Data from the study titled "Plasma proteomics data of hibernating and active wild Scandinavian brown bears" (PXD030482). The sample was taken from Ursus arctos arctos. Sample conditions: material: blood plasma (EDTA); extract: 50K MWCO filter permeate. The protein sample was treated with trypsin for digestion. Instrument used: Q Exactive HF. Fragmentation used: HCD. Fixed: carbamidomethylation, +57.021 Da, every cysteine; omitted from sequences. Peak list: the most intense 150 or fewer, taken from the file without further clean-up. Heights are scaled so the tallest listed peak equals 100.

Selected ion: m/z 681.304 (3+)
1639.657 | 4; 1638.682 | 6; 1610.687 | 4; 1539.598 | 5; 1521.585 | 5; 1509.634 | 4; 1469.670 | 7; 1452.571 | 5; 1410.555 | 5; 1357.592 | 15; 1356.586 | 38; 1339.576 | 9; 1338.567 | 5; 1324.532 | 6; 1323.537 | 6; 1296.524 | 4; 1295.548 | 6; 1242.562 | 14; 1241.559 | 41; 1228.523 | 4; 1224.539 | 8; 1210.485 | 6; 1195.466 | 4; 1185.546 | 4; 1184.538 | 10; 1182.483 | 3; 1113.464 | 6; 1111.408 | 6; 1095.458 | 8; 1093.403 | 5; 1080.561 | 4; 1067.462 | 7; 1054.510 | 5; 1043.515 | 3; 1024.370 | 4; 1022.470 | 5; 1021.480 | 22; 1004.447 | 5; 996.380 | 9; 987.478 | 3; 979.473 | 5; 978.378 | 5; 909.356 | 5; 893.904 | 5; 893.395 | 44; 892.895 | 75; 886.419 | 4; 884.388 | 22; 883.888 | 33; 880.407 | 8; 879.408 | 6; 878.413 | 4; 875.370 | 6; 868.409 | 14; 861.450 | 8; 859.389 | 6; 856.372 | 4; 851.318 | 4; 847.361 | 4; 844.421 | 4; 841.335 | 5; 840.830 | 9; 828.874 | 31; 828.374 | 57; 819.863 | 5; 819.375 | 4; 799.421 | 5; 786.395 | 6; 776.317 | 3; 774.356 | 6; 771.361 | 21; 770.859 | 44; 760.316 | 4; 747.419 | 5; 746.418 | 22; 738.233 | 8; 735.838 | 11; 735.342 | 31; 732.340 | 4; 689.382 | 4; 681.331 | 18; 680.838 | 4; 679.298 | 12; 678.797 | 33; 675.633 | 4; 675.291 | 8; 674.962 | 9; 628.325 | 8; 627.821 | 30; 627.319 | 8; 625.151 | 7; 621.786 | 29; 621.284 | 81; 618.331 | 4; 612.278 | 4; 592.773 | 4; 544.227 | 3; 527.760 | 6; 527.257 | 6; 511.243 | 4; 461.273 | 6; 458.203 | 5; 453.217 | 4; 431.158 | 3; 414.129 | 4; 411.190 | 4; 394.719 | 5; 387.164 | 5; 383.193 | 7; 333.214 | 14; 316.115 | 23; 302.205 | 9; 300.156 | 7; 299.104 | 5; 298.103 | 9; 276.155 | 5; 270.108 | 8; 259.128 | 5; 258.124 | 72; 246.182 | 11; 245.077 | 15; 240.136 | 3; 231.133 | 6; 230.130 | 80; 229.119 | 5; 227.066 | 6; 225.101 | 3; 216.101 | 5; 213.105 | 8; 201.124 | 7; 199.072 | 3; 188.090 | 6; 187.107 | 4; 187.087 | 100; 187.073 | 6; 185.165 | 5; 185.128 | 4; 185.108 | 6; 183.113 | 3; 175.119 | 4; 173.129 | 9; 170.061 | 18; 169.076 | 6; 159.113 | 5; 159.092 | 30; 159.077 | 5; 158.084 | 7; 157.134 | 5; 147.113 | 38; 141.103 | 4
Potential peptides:
#1 AWEDALDGYCDREQSVK - 0.98
PTMs: only the fixed ones | Formula: C86H128N24O32S | Theoretical neutral mass: 2040.8847 Da | Intensity explained: 64% | Bonds covered: 14 of 16 | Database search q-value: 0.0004 | Observed mass: 2040.890 Da | Residues the ladder does not order: A1-W2, R12-E13
Assigned peaks: 147.11 = y1 | 157.13 = int AL-28 | 159.08 = int DA-28 | 159.09 = imm. W | 159.11 = int SV-28 | 185.13 = int AL | 187.07 = int DA | 187.11 = int SV | 201.12 = int LD-28 | 227.07 = int ED-18 | 229.12 = int LD | 230.13 = a2 | 231.13 = a2 13C | 245.08 = int ED | 246.18 = y2 | 258.12 = b2 | 259.13 = b2 13C | 298.10 = int EDA-18 | 300.16 = int DAL | 316.12 = int EDA | 333.21 = y3 | 387.16 = b3 | 431.16 = int WED | 461.27 = y4 | 511.24 = y8^2+ | 592.77 = y9^2+ | 612.28 = y10-18^2+ | 621.28 = y10^2+ | 621.79 = y10^2+ 13C | 678.80 = y11^2+ | 679.30 = y11^2+ 13C | 735.34 = y12^2+ | 735.84 = y12^2+ 13C | 746.42 = y6 | 747.42 = y6 13C | 770.86 = y13^2+ | 771.36 = y13^2+ 13C | 819.38 = y14-18^2+ | 819.86 = y14-17^2+ | 828.37 = y14^2+ | 828.87 = y14^2+ 13C | 844.42 = y7-17 | 861.45 = y7 | 883.89 = y15-18^2+ | 884.39 = y15-18^2+ 13C | 892.90 = y15^2+ | 893.40 = y15^2+ 13C | 893.90 = y15^2+ 13C2 | 1004.45 = y8-17 | 1021.48 = y8 | 1184.54 = y9 | 1185.55 = y9 13C | 1224.54 = y10-17 | 1241.56 = y10 | 1242.56 = y10 13C | 1338.57 = y11-18 | 1356.59 = y11 | 1357.59 = y11 13C | 1469.67 = y12